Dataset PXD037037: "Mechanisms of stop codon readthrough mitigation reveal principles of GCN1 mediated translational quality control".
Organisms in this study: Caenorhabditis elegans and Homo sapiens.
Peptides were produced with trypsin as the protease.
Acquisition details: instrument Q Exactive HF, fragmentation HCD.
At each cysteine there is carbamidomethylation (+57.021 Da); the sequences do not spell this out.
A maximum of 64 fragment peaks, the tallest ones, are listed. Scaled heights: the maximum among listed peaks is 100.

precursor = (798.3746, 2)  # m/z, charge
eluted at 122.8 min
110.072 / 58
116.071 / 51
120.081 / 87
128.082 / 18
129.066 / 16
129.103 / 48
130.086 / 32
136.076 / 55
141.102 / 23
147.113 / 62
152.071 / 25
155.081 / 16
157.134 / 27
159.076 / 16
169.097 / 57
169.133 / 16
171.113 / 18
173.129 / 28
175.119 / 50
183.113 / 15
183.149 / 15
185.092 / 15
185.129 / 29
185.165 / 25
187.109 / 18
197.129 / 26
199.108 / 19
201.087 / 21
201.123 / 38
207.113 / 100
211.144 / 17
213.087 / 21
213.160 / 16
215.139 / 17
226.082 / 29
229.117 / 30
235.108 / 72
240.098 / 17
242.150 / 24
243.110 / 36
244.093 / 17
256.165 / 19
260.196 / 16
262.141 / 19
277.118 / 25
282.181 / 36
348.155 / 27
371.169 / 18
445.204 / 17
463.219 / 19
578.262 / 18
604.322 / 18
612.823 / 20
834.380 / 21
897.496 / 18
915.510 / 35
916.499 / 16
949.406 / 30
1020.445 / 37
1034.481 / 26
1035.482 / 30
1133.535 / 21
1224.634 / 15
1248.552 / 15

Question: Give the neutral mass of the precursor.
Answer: The calculation (m/z − 1.00728) × 2 returns 1594.735 Da.

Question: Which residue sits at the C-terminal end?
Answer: Lysine (K).

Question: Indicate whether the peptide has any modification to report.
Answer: Negative.

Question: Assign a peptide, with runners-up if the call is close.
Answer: SFLDLADGAQANMDK
Estimated probability: 0.99

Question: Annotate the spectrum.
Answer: 120.081 = imm F, 129.103 = y1-H2O, 130.086 = y1-NH3, 147.113 = y1, 207.113 = a2, 235.108 = b2, 244.093 = int. ADG, 262.141 = y2, 463.219 = b4, 578.262 = y5, 834.380 = y8, 949.406 = y9, 1020.445 = y10, 1133.535 = y11, 1248.552 = y12